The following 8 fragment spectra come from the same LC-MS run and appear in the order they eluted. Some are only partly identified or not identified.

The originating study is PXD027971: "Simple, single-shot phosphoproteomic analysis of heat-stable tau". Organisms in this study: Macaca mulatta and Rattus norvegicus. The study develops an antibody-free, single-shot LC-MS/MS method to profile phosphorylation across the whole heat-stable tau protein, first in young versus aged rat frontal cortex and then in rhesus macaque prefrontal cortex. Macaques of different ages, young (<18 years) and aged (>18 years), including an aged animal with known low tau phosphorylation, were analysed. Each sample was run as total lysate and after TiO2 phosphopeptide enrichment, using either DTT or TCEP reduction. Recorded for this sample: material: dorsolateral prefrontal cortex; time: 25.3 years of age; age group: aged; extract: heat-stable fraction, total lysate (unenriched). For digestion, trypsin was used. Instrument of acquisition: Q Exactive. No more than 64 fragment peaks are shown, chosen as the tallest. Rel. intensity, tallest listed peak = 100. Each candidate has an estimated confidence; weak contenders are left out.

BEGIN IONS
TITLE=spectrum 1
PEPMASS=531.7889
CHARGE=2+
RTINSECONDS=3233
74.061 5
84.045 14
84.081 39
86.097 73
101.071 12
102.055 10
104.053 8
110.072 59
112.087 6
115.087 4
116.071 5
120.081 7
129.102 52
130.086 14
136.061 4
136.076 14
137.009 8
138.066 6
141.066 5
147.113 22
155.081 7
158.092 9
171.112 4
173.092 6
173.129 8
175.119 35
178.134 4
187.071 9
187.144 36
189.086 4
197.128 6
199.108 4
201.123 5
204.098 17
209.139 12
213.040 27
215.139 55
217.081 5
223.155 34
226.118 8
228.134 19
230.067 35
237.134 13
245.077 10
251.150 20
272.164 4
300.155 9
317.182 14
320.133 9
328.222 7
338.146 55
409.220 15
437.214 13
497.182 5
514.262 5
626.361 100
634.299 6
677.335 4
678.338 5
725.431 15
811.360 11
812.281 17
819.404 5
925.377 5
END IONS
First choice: AEHVPSGPLR (good)
Molecular formula: C46H75N15O14
Error: +1.4 ppm
Intensity explained: 39%
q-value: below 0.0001
Annotation:
  175.119 y1
  626.361 y6
  725.431 y7
  338.146 b3
  437.214 b4
  158.092 y1-NH3
  320.133 b3-H2O
  173.092 a2
  409.220 a4
  84.045 immonium E-H2O
  86.097 immonium L/I
  102.055 immonium E
  110.072 immonium H
  112.087 immonium R-NH3

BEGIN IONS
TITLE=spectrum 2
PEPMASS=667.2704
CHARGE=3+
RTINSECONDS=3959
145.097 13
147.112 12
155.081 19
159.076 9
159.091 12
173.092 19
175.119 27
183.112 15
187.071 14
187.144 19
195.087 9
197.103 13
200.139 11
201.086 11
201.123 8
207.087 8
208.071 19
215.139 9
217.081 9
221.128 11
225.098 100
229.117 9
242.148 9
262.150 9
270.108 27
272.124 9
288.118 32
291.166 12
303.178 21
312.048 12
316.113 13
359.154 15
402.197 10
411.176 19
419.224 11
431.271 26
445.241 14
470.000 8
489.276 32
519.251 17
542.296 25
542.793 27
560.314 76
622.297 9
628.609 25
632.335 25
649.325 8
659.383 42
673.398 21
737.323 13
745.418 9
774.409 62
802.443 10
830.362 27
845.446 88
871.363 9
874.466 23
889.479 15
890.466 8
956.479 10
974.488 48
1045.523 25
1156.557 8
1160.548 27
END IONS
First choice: SHWDDSTS[+79.9663]DSELEKGAR (tentative); SHWDDS[+79.9663]TSDSELEKGAR (speculative); SHWDDST[+79.9663]SDSELEKGAR (speculative)
Annotation for the leading candidate:
  175.119 y1
  303.178 y3
  431.271 y4
  560.314 y5
  673.398 y6
  802.443 y7
  889.479 y8
  445.241 y8²⁺
  225.098 b2
  411.176 b3
  542.296 y5-H2O
  207.087 b2-H2O
  197.103 a2
  159.091 immonium W
Probably mixed in: ATDAEADVASLNR [z=2] - b2 173.092, b3 288.118, b4 359.154, y4 489.276, y6 659.383, y7 774.409, y8 845.446, y9 974.488, y10 1045.523, y11 1160.548

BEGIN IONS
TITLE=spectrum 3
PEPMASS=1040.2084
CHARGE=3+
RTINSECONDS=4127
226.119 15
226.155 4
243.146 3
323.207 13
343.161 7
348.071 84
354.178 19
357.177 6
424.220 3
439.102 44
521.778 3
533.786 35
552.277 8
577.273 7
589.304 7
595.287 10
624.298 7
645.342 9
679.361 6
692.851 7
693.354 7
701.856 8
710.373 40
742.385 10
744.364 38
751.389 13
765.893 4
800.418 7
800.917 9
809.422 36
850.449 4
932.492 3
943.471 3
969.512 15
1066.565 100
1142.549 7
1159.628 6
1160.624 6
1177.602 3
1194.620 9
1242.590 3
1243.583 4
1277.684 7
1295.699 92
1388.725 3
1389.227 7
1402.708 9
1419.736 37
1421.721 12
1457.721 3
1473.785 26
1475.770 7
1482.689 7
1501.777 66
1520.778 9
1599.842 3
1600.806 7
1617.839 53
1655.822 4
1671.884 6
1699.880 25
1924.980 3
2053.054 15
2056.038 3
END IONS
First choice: GSPTPPGPRPTAGQTVPTPQQPPKPQEQSR (good)
Molecular formula: C134H216N42O44
Error: +2.5 ppm
Intensity explained: 66%
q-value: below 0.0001
Annotation:
  744.364 y6
  969.512 y8
  1066.565 y9
  533.786 y9²⁺
  1194.620 y10
  1419.736 y12
  710.373 y12²⁺
  1520.778 y13
  1617.839 y14
  809.422 y14²⁺
  1388.725 y26²⁺
  343.161 b4
  424.220 b9²⁺
  1402.708 b15
  701.856 b15²⁺
  1501.777 b16
  751.389 b16²⁺
  1699.880 b18
  850.449 b18²⁺
  1924.980 b20
  2053.054 b21
  1177.602 y10-NH3
  589.304 y10-NH3²⁺
  1599.842 y14-H2O
  1600.806 y14-NH3
  800.418 y14-H2O²⁺
  800.917 y14-NH3²⁺
  2056.038 y19-H2O
  692.851 b15-H2O²⁺
  742.385 b16-H2O²⁺
  1473.785 a16
  1671.884 a18
  226.119 PQ internal
  226.155 PK internal
  323.207 PPK internal
  354.178 PQQ internal
  552.277 PTPQQ internal
  693.354 b15-H2O²⁺ isotope
  1389.227 y26²⁺ isotope

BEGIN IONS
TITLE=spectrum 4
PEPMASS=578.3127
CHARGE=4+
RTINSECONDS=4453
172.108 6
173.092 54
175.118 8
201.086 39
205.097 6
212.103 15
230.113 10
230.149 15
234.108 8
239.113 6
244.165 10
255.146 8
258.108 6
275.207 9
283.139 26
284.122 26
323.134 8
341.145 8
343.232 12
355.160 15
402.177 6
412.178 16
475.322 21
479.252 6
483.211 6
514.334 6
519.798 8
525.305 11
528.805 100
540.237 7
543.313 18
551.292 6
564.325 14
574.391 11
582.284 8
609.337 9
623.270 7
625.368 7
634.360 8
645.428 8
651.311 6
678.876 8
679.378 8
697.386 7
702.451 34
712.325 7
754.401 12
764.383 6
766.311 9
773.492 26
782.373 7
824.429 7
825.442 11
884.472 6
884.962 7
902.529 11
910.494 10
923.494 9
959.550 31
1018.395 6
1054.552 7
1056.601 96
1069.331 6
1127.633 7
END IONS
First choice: AETKLPGQEGATAPGEAGAVSLKK (firm)
Molecular formula: C99H168N28O35
Error: -0.4 ppm
Intensity explained: 72%
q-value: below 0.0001
Organism: Macaca mulatta
Annotation:
  275.207 y2
  475.322 y4
  574.391 y5
  645.428 y6
  702.451 y7
  773.492 y8
  902.529 y9
  959.550 y10
  1056.601 y11
  528.805 y11²⁺
  1127.633 y12
  564.325 y12²⁺
  678.876 y15²⁺
  201.086 b2
  543.313 b5
  697.386 b7
  825.442 b8
  519.798 y11-H2O²⁺
  284.122 b3-H2O
  525.305 b5-H2O
  679.378 b7-H2O
  173.092 a2
  212.103 GAT-H2O internal
  230.113 GAT internal
  230.149 TK internal
  258.108 QE internal
  283.139 PGQ internal
  343.232 TKL internal
  355.160 APGE internal
  540.237 PGQEGA internal

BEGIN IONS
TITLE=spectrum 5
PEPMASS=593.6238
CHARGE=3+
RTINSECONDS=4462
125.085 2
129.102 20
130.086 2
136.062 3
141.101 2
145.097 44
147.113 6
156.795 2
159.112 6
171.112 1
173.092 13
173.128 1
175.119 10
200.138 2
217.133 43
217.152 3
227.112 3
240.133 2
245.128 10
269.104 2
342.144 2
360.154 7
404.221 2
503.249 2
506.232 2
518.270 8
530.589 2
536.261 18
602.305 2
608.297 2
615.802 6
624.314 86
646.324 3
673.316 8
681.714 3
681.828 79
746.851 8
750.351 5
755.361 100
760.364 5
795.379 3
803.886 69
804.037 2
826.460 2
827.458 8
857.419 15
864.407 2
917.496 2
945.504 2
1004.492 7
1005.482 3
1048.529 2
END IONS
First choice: TAPFDSRFPNQNQTR (firm)
Molecular formula: C76H115N25O25
Error: -0.0 ppm
Intensity explained: 86%
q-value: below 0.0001
Annotation:
  175.119 y1
  404.221 y3
  518.270 y4
  646.324 y5
  760.364 y6
  857.419 y7
  1004.492 y8
  624.314 y10²⁺
  681.828 y11²⁺
  755.361 y12²⁺
  803.886 y13²⁺
  536.261 y13³⁺
  173.092 b2
  615.802 y10-NH3²⁺
  673.316 y11-NH3²⁺
  746.851 y12-NH3²⁺
  795.379 y13-NH3²⁺
  145.097 a2
  217.133 PF-CO internal
  245.128 PF internal
  360.154 PFD internal
  506.232 FDSR internal
  750.351 PFDSRF internal

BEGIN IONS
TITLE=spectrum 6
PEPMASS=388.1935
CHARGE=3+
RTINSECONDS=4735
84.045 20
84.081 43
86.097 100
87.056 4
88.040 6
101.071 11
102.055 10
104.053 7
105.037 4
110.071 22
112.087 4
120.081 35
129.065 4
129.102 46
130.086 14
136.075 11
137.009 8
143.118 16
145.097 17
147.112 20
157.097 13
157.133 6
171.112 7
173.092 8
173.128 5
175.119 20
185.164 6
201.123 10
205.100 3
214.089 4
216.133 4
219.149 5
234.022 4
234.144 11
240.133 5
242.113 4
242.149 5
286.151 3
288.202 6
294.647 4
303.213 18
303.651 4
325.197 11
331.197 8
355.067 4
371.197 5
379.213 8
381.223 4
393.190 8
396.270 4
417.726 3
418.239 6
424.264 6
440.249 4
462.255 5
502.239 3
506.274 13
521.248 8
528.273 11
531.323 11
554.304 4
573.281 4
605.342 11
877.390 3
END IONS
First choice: TALNNFMHSK (firm)
Molecular formula: C50H79N15O15S
Error: -1.2 ppm
Intensity explained: 49%
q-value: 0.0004
Annotation:
  147.112 y1
  234.144 y2
  371.197 y3
  502.239 y4
  877.390 y7
  173.092 b2
  129.102 y1-H2O
  130.086 y1-NH3
  216.133 y2-H2O
  145.097 a2
  84.081 immonium K-NH3
  86.097 immonium L/I
  87.056 immonium N
  104.053 immonium M
  110.071 immonium H
  120.081 immonium F

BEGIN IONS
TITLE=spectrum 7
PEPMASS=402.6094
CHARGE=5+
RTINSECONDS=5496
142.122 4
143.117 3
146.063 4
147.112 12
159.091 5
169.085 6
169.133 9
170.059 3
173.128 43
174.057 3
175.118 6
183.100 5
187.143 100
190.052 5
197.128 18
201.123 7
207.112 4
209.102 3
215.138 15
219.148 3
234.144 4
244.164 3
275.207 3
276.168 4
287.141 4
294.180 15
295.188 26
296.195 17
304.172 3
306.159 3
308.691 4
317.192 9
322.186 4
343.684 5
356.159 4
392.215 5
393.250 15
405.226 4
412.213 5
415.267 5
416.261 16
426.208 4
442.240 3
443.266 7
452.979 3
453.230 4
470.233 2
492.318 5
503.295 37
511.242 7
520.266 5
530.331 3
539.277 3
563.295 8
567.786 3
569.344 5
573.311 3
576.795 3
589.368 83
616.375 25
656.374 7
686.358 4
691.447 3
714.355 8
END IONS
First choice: SLPDRTPFHTSLHQGTSK (good)
Molecular formula: C87H137N27O28
Error: -1.0 ppm
Intensity explained: 13%
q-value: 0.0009
Annotation:
  147.112 y1
  234.144 y2
  392.215 y4
  520.266 y5
  201.123 b2
  576.795 b10²⁺
  539.277 y10-H2O²⁺
  567.786 b10-H2O²⁺
  173.128 a2

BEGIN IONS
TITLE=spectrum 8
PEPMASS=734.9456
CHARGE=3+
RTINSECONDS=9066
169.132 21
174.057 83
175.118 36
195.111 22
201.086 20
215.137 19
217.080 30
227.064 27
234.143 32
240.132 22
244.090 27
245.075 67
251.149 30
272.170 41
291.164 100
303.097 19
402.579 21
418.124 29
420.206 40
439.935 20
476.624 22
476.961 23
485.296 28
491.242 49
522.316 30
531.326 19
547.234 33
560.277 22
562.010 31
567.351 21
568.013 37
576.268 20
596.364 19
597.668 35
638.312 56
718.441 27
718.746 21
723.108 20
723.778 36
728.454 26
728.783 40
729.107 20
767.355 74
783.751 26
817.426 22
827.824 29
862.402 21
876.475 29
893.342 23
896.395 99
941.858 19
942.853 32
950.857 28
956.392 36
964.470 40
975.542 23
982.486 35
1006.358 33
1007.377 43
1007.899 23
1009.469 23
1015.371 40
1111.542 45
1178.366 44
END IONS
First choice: MEDMNEYS[+79.9663]NIEEFAEGSK (tentative); MEDMNEY[+79.9663]SNIEEFAEGSK (speculative)
Annotation for the leading candidate:
  234.143 y2
  291.164 y3
  420.206 y4
  491.242 y5
  638.312 y6
  767.355 y7
  896.395 y8
  1009.469 y9